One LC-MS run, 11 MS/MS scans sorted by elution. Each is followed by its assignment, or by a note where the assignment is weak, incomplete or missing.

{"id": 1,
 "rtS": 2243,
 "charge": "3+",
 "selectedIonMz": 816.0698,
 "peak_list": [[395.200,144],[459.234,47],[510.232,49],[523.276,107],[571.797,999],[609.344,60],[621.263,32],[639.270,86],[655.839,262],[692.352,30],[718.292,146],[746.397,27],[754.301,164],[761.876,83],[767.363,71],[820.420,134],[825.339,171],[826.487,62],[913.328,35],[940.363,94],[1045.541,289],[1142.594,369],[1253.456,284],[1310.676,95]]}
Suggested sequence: AKSELTLT[Phospho]PDPAPPMAHSPLHR
Match probability: 50%
Other possibilities: AKS[Phospho]ELTLTPDPAPPMAHSPLHR, 25%; AKSELT[Phospho]LTPDPAPPMAHSPLHR, 15%
The fragments leave the site open.
Identified fragments (best match): y10++ 571.80; y10+ 1142.59; y9+ 1045.54; y12++ 655.84; y9++ 523.28; y12+ 1310.68; y14++ 761.88; y5+ 609.34; y6+ 746.40

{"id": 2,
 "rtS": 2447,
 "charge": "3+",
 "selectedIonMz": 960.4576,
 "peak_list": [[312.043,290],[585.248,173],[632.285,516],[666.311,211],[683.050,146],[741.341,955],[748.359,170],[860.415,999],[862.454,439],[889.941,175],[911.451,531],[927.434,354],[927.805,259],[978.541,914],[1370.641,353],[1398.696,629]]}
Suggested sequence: RATLGPT[Phospho]PTTPPQPPDPSQPPPGPMQH
Match probability: 30%
Other possibilities: RATLGPTPTT[Phospho]PPQPPDPSQPPPGPMQH, 20%; RATLGPTPT[Phospho]TPPQPPDPSQPPPGPMQH, 5%; something unlisted, 45%
The fragments leave the site open.
Identified fragments (best match): y8+ 860.42; y14++ 741.34; b10-H3PO4+ 978.54; b13+ 1398.70; prec-H3PO4+++ 927.81; y6+ 666.31; b14++ 748.36

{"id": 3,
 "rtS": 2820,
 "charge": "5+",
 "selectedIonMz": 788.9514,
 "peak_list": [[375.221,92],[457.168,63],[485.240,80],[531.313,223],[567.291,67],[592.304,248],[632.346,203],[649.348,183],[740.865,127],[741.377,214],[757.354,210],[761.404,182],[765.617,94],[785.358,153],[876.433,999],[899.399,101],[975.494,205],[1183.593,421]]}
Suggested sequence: VQGEAVSNIQENTQT[Phospho]PTVQEESEEEEVDETGVEVK
Match probability: 25%
Other possibilities: VQGEAVS[Phospho]NIQENTQTPTVQEESEEEEVDETGVEVK, 15%; VQGEAVSNIQENTQTPTVQEES[Phospho]EEEEVDETGVEVK, 10%; VQGEAVSNIQENT[Phospho]QTPTVQEESEEEEVDETGVEVK, 5%; something unlisted, 45%
The fragments leave the site open.
Identified fragments (best match): y8+ 876.43; y5+ 531.31; y9+ 975.49; y7+ 761.40; prec-H2O^5 785.36; y3+ 375.22; b5+ 485.24

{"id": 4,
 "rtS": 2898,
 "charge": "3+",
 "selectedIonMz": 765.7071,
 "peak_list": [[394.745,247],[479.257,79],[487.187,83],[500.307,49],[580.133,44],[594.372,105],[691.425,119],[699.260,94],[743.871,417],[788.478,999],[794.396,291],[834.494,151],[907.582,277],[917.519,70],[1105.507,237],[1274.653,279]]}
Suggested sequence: LSS[Phospho]LNLTPDPEMEPPPKPPR
Match probability: 45%
Other possibilities: LS[Phospho]SLNLTPDPEMEPPPKPPR, 40%; something unlisted, 15%
The fragments leave the site open.
Identified fragments (best match): y7+ 788.48; y13++ 743.87; y14++ 794.40; y11+ 1274.65; y7++ 394.75; y6+ 691.43; y5+ 594.37; PDPEME internal 699.26; PEME internal 487.19; y8+ 917.52

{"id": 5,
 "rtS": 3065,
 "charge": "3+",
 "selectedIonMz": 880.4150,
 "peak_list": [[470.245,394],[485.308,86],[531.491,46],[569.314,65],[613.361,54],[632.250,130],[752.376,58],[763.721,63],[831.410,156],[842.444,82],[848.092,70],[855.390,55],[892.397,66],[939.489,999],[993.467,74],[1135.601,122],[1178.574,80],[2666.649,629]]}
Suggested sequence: GDLGPAS[Phospho]PSQELGSQPVPGGDGAPALGK
Match probability: 35%
Other possibilities: GDLGPASPSQELGS[Phospho]QPVPGGDGAPALGK, 15%; GDLGPASPS[Phospho]QELGSQPVPGGDGAPALGK, 10%; something unlisted, 40%
The fragments leave the site open.
Identified fragments (best match): y11+ 939.49; y11++ 470.25; y13+ 1135.60; y5+ 485.31; y10+ 842.44; y7+ 613.36

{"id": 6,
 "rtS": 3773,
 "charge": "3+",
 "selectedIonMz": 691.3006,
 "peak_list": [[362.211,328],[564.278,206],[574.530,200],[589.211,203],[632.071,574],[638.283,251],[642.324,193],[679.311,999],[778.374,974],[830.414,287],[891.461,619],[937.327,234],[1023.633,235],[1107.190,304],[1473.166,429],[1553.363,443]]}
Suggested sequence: EANNC[Carbamidomethyl]SS[Phospho]PAGILVDAMSQK
Match probability: 75%
Other possibilities: EANNC[Carbamidomethyl]S[Phospho]SPAGILVDAMSQK, 15%
The fragments leave the site open.
Identified fragments (best match): y6+ 679.31; y7+ 778.37; y8+ 891.46; y3+ 362.21; y5+ 564.28; b5+ 589.21

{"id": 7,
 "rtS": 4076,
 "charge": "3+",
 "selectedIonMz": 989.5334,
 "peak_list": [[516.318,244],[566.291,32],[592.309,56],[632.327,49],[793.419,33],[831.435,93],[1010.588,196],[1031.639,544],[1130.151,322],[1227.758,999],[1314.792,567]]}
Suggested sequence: TS[Phospho]PLQTPAAPGAAAGPALSPVPPVVHLTLR
Match probability: 35%
Other possibilities: TSPLQT[Phospho]PAAPGAAAGPALSPVPPVVHLTLR, 20%; something unlisted, 45%
The fragments leave the site open.
Identified fragments (best match): y11+ 1227.76; y12+ 1314.79; y9+ 1031.64; y24++ 1130.15; y9++ 516.32; y21++ 1010.59

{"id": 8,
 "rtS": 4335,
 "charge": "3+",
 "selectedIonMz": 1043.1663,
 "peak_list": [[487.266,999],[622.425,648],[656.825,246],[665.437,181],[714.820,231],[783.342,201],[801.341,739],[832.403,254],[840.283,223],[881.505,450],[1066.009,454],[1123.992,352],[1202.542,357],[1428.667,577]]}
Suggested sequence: VVLGDGVQLPPGDYSTTPGGT[Phospho]LFSTTPGGTR
Match probability: 30%
Other possibilities: VVLGDGVQLPPGDYSTTPGGTLFS[Phospho]TTPGGTR, 15%; VVLGDGVQLPPGDYSTTPGGTLFSTT[Phospho]PGGTR, 5%; something unlisted, 50%
The fragments leave the site open.
Identified fragments (best match): y5+ 487.27; y14+ 1428.67; b9+ 881.51; y22++ 1123.99; y14++ 714.82

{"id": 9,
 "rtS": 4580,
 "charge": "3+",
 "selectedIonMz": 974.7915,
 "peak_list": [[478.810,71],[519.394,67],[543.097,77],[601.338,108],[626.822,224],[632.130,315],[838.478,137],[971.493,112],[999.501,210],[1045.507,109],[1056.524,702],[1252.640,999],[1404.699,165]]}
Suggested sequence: [Acetyl]-ALVTVSRS[Phospho]PPGSGAST[Phospho]PVGPWDQAVQR
Match probability: 15%
Other possibilities: [Acetyl]-ALVTVSRS[Phospho]PPGS[Phospho]GASTPVGPWDQAVQR, 10%; [Acetyl]-ALVTVSRS[Phospho]PPGSGAS[Phospho]TPVGPWDQAVQR, 10%; something unlisted, 65%
The fragments leave the site open.
Identified fragments (best match): y11+ 1252.64; y9+ 1056.52; y11++ 626.82; y8+ 999.50; b8-H3PO4+ 838.48; y5+ 601.34

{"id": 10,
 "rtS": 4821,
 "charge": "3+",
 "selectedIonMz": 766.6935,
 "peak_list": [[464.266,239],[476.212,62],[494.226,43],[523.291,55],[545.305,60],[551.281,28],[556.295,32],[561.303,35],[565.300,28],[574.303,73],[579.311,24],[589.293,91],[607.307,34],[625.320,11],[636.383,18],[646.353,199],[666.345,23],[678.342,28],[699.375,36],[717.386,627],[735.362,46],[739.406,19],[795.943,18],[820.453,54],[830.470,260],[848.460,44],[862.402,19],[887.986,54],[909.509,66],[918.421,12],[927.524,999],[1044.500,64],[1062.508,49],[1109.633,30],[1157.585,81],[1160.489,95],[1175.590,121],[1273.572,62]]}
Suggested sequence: EPTPSIAS[Phospho]DIS[Phospho]LPIATQELR
Match probability: 45%
Other possibilities: EPT[Phospho]PSIASDIS[Phospho]LPIATQELR, 25%; EPT[Phospho]PSIAS[Phospho]DISLPIATQELR, 10%; EPTPS[Phospho]IASDIS[Phospho]LPIATQELR, 5%; something unlisted, 15%
The fragments leave the site open.
Identified fragments (best match): y8+ 927.52; y6+ 717.39; y7+ 830.47; y8++ 464.27; y5+ 646.35; b11-H3PO4+ 1160.49; y8-H2O+ 909.51; b12-H3PO4+ 1273.57; y4+ 545.31; b5-H2O+ 494.23; y6-H2O+ 699.38; b6-H2O+ 607.31; y10-H3PO4+ 1109.63; b7-H2O+ 678.34; b6+ 625.32

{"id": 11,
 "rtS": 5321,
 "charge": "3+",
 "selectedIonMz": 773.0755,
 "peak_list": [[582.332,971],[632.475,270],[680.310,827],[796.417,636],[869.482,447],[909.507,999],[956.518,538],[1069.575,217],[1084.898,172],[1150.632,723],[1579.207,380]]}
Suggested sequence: LLGPSAAADILQLSSSLPLQS[Phospho]R
Match probability: 90%
Identified fragments: b10+ 909.51; y5-H3PO4+ 582.33; y5+ 680.31; b12+ 1150.63; b9+ 796.42; y9-H3PO4+ 956.52; y8-H3PO4+ 869.48

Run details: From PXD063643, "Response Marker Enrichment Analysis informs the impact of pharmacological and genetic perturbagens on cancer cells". The origin of the sample is Homo sapiens. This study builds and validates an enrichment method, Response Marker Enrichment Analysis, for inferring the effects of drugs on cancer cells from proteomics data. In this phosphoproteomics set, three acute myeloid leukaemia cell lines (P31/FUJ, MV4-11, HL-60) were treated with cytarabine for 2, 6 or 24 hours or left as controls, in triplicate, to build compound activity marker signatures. Digestion protease: trypsin. Instrument of acquisition: Q Exactive.